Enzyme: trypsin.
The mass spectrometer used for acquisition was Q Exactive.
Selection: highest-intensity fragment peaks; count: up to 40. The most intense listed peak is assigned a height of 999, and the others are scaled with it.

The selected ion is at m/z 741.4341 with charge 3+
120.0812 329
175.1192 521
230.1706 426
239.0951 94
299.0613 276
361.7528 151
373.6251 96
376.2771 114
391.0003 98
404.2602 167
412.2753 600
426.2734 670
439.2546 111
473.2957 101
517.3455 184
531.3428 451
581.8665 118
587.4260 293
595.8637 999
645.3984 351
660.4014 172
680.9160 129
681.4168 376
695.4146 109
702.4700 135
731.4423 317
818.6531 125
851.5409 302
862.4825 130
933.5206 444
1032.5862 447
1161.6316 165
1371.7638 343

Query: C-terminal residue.
Residue: arginine (R).

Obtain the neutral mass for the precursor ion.
A neutral mass of 2221.280 Da follows from (m/z − 1.00728) × 3.

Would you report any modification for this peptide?
Yes, this peptide has a TMT 6/10/11-plex tag on the N-terminus and a TMT 6/10/11-plex tag on K1.

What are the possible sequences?
1) (+229.16)-K(+229.16)YTPLEVAMATVTALR - confident

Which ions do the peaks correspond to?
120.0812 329 unassigned
175.1192 521 y1
230.1706 426 intact tag
239.0951 94 unassigned
299.0613 276 unassigned
361.7528 151 unassigned
373.6251 96 unassigned
376.2771 114 unassigned
391.0003 98 unassigned
404.2602 167 unassigned
412.2753 600 unassigned
426.2734 670 b3²⁺
439.2546 111 internal-PLEV
473.2957 101 unassigned
517.3455 184 unassigned
531.3428 451 b5²⁺
581.8665 118 unassigned
587.4260 293 b1
595.8637 999 b6²⁺
645.3984 351 b7²⁺
660.4014 172 y6
680.9160 129 b8²⁺
681.4168 376 unassigned
695.4146 109 unassigned
702.4700 135 unassigned
731.4423 317 y7
818.6531 125 unassigned
851.5409 302 b3
862.4825 130 y8
933.5206 444 y9
1032.5862 447 y10
1161.6316 165 y11
1371.7638 343 y13

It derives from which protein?
Fructose-bisphosphate aldolase B (aldob, Q8JH71), residues 243 to 258.

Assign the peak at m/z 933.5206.
m/z 933.5206, ion y9, the last 9 residues (AMATVTALR), charge 1+.